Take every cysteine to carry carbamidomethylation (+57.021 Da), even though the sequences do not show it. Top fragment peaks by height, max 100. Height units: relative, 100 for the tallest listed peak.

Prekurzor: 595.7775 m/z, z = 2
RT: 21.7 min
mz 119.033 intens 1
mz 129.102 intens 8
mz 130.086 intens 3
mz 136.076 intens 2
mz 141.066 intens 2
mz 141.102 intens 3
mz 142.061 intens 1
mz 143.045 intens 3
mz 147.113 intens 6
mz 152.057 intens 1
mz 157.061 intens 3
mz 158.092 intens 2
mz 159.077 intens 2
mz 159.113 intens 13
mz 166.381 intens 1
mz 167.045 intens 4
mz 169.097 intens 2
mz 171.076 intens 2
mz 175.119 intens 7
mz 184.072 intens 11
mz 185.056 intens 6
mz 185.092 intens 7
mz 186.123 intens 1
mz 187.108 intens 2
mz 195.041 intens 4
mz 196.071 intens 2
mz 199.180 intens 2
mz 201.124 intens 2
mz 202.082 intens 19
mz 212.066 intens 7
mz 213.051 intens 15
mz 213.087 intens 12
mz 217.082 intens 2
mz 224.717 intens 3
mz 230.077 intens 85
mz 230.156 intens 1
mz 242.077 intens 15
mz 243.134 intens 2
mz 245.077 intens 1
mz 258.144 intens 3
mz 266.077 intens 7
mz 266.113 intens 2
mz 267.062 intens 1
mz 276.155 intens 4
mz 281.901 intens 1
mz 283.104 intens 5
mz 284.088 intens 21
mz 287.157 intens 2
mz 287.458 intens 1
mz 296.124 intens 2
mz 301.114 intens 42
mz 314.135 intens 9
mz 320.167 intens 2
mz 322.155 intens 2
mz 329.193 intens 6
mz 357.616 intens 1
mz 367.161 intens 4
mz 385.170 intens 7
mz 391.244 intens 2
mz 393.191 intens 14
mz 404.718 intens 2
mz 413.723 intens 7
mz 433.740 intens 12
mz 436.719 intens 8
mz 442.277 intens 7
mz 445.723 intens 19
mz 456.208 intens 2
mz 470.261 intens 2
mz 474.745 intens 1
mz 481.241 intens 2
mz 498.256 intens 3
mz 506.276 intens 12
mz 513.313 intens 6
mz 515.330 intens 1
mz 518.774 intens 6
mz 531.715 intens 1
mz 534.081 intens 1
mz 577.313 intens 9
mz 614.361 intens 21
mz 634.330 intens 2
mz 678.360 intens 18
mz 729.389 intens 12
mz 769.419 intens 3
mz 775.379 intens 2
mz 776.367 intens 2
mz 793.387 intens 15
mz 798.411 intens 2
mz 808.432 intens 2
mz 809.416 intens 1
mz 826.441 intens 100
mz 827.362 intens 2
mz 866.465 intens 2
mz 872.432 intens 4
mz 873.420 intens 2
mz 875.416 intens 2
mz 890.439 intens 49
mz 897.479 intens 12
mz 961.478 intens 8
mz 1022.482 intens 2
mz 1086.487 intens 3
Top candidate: NDAPDTAIAM(ox)R
Conf.: secure
Theoretical neutral mass: 1189.5397 Da; Mass error: +0.6 ppm; Intensity explained: 76%; Bonds covered: 9 of 10; Observed mass: 1189.540 Da; Stretches of unproven order: N1-D2
Identified fragments:
141.102 → internal AP-CO
158.092 → y1-NH3
169.097 → internal AP
175.119 → y1
185.092 → internal PD-CO
202.082 → a2
212.066 → b2-H2O
213.051 → b2-NH3
213.087 → internal PD
217.082 → internal DT
230.077 → b2
283.104 → b3-H2O
284.088 → b3-NH3
296.124 → internal PDT-H2O
301.114 → b3
314.135 → internal PDT
322.155 → y2
329.193 → y3-CH4SO
385.170 → internal APDT
393.191 → y3
413.723 → y8-CH4SO++
436.719 → y8-H2O++
442.277 → y4-CH4SO
445.723 → y8++
481.241 → y9++
498.256 → internal PDTAI
506.276 → y4
513.313 → y5-CH4SO
577.313 → y5
614.361 → y6-CH4SO
678.360 → y6
729.389 → y7-CH4SO
775.379 → y7-H2O
776.367 → y7-NH3
793.387 → y7
826.441 → y8-CH4SO
872.432 → y8-H2O
873.420 → y8-NH3
890.439 → y8
897.479 → y9-CH4SO
961.478 → y9

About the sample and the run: Conditions of this sample: organism: Arabidopsis thaliana; strain: Col-0; material: purified chloroplasts from rosette leaves; time: about 9 weeks after sowing; medium: potting mix, short day (10 h light); extract: PreOmics iST lysis, S-trap tryptic digest. The peptides result from digestion with trypsin. Spectra from Q Exactive HF, fragmentation method HCD.